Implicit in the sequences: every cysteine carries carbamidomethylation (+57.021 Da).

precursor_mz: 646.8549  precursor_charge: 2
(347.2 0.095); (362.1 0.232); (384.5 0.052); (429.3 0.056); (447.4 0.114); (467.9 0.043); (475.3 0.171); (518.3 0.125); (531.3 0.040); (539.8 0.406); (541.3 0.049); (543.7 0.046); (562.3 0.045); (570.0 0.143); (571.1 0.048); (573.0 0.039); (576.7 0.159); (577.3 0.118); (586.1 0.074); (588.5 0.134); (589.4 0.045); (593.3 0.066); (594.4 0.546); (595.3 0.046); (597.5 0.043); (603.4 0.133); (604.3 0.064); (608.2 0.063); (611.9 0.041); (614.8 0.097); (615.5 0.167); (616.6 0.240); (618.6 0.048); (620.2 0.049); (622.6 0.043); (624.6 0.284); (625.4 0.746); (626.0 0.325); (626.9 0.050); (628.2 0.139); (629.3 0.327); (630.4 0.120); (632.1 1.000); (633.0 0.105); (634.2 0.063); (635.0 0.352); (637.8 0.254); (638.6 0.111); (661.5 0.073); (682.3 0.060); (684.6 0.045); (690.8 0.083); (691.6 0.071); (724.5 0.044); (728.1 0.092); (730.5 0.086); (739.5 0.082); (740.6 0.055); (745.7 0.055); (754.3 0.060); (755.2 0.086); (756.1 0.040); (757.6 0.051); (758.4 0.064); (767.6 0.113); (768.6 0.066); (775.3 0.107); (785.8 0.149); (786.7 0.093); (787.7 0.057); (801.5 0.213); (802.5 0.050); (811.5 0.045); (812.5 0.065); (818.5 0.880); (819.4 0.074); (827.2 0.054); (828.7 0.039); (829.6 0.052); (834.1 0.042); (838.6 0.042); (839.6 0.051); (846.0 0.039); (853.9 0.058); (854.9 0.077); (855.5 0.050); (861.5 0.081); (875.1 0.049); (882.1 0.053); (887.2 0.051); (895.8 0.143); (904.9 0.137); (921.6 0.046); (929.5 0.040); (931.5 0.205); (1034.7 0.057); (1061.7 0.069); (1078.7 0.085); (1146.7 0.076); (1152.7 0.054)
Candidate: VDFLWNK(+43.01)TVK [probable]
Elemental formula: C61H93N15O16
Theoretical neutral mass: 1291.6925 Da
Share of listed intensity explained: 23%
Taxon: Bacillus subtilis
Marked peaks:
347.2,y3
362.1,b3
475.3,b4
518.3,y4
539.8,y8(2+)
637.8,prec-H2O(2+)
758.4,b6-NH3
775.3,b6
818.5,y6
819.4,y6 isotope
929.5,b7-NH3
931.5,y7
1078.7,y8
1146.7,b9

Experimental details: The sample under study is from Bacillus subtilis subsp. subtilis str. 168. Experimental condition: strain: 168 trp+; material: cells; extract: Lys-C digest; method: LTQ Orbitrap Elite, CID. Fragmentation was carried out by CID. Fragment tolerance: 0.5 m/z.